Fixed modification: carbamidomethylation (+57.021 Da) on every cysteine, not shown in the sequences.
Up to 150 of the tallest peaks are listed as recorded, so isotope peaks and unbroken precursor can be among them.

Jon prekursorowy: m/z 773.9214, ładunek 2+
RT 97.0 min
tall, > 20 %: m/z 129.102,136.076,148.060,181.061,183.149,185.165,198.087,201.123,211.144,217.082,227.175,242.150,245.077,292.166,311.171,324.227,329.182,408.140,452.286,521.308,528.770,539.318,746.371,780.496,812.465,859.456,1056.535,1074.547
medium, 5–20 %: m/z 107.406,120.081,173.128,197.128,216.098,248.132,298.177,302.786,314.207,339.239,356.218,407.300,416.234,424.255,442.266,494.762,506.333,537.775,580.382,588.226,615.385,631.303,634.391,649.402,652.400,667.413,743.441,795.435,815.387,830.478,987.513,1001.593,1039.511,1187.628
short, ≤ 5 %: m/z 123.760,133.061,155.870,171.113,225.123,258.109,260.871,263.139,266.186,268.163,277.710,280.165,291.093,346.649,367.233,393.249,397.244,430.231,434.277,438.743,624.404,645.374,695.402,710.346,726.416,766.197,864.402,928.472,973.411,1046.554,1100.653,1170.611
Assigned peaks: 136.076: Y immonium; 148.060: y(1); 217.082: a(2); 245.077: b(2); 311.171: LQS-H2O internal; 314.207: SLI internal; 324.227: PIL internal; 329.182: LQS internal; 339.239: KPI internal; 408.140: b(3); 430.231: b(7)++; 442.266: ILQS internal; 452.286: PILQ internal; 528.770: b(9)-H2O++; 537.775: b(9)++; 539.318: PILQS internal; 652.400: PILQSL internal; 746.371: b(6); 859.456: b(7); 987.513: b(8); 1046.554: a(9); 1056.535: b(9)-H2O; 1074.547: b(9); 1170.611: b(10)-NH3; 1187.628: b(10)
Peptide matches:
1. DEYKPILQSLIVE (99%)
Chemical formula: C71H115N15O23
Theoretical neutral mass: 1545.8290 Da
Error: -0.5 ppm
Matched intensity: 52%
Bond coverage: 8 of 12
Species: Saccharomyces cerevisiae
Order taken from the database: D1-E2, K4-I6, I11-V12

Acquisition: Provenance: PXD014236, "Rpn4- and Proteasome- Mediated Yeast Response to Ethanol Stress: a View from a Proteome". Biological source: Saccharomyces cerevisiae. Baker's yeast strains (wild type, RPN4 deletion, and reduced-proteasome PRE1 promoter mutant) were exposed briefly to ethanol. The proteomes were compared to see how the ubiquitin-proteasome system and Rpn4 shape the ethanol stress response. Conditions of this sample: medium: YPD. Protease for the digest: trypsin. Measured on Q Exactive HF.